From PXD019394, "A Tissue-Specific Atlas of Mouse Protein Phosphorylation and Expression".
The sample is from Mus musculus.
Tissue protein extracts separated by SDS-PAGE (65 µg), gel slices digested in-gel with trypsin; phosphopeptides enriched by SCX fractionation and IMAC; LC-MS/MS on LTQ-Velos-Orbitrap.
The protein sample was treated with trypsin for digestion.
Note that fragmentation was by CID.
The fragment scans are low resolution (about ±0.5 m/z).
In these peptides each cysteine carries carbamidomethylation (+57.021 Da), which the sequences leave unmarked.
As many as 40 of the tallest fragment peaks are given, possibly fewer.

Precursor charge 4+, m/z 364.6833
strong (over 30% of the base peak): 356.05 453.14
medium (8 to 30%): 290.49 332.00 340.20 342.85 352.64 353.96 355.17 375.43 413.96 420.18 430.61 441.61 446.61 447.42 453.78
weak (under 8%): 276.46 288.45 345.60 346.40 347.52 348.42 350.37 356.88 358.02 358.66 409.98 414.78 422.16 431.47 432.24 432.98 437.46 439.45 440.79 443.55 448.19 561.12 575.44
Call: VVHGWQSSYQHK
Confidence in the match: 0.90
Mods: none
Elemental formula: C66H94N20O18
Calculated monoisotopic mass: 1454.7055 Da
Explained intensity: 35%
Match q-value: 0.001
From protein: Small integral membrane protein 29 (Smim29, Q8R043)
Location: 82-93
Observed mass: 1454.704 Da
Matched peaks: 575.44 -> y4 | 375.43 -> y6^2 | 420.18 -> y10^3 | 453.14 -> y11^3 | 290.49 -> b5^2 | 441.61 -> b8^2